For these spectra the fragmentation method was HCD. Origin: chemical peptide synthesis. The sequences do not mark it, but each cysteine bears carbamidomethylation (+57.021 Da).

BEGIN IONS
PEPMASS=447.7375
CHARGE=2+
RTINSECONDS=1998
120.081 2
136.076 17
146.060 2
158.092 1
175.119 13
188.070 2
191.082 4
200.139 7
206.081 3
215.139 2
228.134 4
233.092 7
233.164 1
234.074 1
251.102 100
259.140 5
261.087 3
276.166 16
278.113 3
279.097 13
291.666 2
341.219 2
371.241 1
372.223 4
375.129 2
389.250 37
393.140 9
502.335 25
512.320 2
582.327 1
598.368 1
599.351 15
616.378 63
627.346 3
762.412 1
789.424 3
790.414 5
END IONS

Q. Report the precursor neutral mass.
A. The value is 893.460 Da, the product of (m/z − 1.00728) and 2.

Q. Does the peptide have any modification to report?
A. No.

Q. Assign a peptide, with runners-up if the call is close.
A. DYNILTR [almost certain, 99%]

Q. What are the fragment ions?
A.
136.076: imm Y
158.092: y1-NH3+
175.119: y1+
200.139: internal-NI-CO
215.139: internal-LT
228.134: internal-NI
251.102: a2+
259.140: y2-NH3+
261.087: b2-H2O+
276.166: y2+
278.113: internal-YN
279.097: b2+
341.219: internal-NIL
371.241: y3-H2O+
372.223: y3-NH3+
375.129: b3-H2O+
389.250: y3+
393.140: b3+
502.335: y4+
598.368: y5-H2O+
599.351: y5-NH3+
616.378: y5+
762.412: y6-NH3+

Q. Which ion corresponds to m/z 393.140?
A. The signal at m/z 393.140 is annotated b3+: the first 3 residues (DYN), charge 1+.

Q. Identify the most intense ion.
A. m/z 251.102: a2+, the first 2 residues (DY), charge 1+, minus CO.

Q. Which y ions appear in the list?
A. y1, y2, y3, y4 and y5.